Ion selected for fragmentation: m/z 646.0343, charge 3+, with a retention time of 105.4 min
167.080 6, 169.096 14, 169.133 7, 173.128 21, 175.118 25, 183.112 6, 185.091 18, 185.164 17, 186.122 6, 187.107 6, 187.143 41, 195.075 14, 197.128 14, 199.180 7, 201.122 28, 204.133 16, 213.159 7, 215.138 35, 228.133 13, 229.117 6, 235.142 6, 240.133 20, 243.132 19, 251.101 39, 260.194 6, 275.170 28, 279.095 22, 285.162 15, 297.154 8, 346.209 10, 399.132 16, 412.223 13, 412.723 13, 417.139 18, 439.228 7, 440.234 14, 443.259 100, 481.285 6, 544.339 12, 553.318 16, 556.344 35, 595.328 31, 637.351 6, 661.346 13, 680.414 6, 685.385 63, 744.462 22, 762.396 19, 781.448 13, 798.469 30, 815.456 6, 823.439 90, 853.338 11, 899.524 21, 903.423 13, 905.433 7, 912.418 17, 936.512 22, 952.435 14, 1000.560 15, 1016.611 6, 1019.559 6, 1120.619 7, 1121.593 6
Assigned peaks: 169.096 is internal PA; 169.133 is internal PV-CO; 186.122 is y2-H2O; 187.107 is y2-NH3; 187.143 is internal LT-CO; 197.128 is internal PV; 201.122 is internal LD-CO; 204.133 is y2; 215.138 is internal LT; 228.133 is internal NL; 229.117 is internal LD; 240.133 is internal PAA; 243.132 is internal IE; 275.170 is y3; 285.162 is b2; 297.154 is internal PAAG; 346.209 is y4; 412.223 is b7²⁺; 412.723 is b7²⁺ isotope; 443.259 is y5; 481.285 is b4; 556.344 is y6; 595.328 is b5; 685.385 is y7; 781.448 is y8-NH3; 798.469 is y8; 823.439 is b7; 899.524 is y9; 936.512 is b8; 1000.560 is y10; 1019.559 is b9-H2O; 1121.593 is b10-NH3
Interpretation: QRPVNLDLTTIELPAAGK - almost certain, 99%
Formula: C85H146N24O27; Calculated monoisotopic mass: 1935.0789 Da; Precursor mass error: +1.1 ppm; Bonds covered: 13 of 17; Residues whose order the peaks leave open: Q1-R2, P3-V4, L6-D7, G17-K18

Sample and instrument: The protease here was trypsin. Measurements were performed with Q Exactive as the instrument.